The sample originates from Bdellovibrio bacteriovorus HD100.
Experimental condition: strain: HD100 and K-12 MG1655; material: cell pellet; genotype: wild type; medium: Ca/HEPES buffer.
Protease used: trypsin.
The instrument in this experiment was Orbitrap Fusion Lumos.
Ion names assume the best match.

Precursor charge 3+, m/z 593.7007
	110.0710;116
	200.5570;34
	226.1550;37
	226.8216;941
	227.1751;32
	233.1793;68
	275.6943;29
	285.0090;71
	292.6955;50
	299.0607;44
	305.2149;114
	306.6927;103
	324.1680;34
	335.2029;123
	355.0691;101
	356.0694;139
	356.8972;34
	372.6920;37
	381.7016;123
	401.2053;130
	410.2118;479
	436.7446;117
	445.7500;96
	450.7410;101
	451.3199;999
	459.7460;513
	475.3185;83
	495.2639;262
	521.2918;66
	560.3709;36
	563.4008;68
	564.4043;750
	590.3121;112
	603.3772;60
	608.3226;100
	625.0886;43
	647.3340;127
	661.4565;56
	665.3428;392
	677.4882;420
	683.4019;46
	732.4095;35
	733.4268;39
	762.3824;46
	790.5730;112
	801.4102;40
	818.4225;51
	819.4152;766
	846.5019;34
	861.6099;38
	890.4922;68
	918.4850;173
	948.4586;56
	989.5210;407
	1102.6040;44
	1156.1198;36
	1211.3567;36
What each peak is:
m/z 227.1751: internal IL
m/z 305.2149: whole tag
m/z 451.3199: y1
m/z 521.2918: b2
m/z 564.4043: y2
m/z 590.3121: b3-H2O
m/z 608.3226: b3
m/z 647.3340: b4-H2O
m/z 665.3428: b4
m/z 677.4882: y3
m/z 790.5730: y4
m/z 801.4102: b6-H2O
m/z 819.4152: b6
m/z 861.6099: y5
m/z 890.4922: a7
m/z 918.4850: b7
m/z 989.5210: b8
m/z 1102.6040: b9
Peptide: [+304.2071]-DTSGPGVAILIK[+304.2071] - near certain
Modified residues: a TMTpro tag on the N-terminus and a TMTpro tag on K12
Chemical formula: C68[13C]14H141N15[15N]4O23
Calculated monoisotopic mass: 1778.0799 Da
Mass error: +0.2 ppm
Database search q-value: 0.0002
Protein: Putative K(+)-stimulated pyrophosphate-energized sodium pump (ppa, Q6MMC1)
Organism: Bdellovibrio bacteriovorus
Measured neutral mass: 1778.080 Da